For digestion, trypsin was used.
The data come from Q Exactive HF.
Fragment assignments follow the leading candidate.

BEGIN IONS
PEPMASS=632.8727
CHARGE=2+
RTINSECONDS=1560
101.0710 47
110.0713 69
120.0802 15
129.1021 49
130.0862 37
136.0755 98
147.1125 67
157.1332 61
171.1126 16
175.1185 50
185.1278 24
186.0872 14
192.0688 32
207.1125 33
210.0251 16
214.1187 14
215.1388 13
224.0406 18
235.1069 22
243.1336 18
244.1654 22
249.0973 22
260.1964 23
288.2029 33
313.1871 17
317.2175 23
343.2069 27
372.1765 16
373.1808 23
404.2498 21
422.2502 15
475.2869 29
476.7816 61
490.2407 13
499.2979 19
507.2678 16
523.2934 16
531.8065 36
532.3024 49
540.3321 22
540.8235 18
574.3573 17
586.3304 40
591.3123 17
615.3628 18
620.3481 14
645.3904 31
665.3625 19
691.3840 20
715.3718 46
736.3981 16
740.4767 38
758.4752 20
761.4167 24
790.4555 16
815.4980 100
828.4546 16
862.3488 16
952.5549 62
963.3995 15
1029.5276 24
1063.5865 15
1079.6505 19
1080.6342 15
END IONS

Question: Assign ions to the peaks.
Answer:
- y1, 147.11
- y2, 260.20
- y3, 317.22
- y4, 404.25
- y5, 475.29
- y6, 574.36
- y7, 645.39
- y8, 758.48
- y9, 815.50
- y10, 952.55
- y10(2+), 476.78
- b2, 185.13
- b3, 313.19
- b5, 507.27
- b6, 620.35
- b7, 691.38
- b8, 790.46
- y1-18, 129.10
- y1-17, 130.09
- y11-17, 1063.59
- y11-18(2+), 531.81
- y11-17(2+), 532.30
- b5-17, 490.24
- a2, 157.13
- GL internal, 171.11
- imm Q, 101.07
- imm H, 110.07

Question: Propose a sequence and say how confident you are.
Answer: {"AIQHGLAVASGIK": "almost certain, 99%"}

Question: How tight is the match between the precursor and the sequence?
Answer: Theoretical m/z = 632.8722, thus error = +0.7 ppm.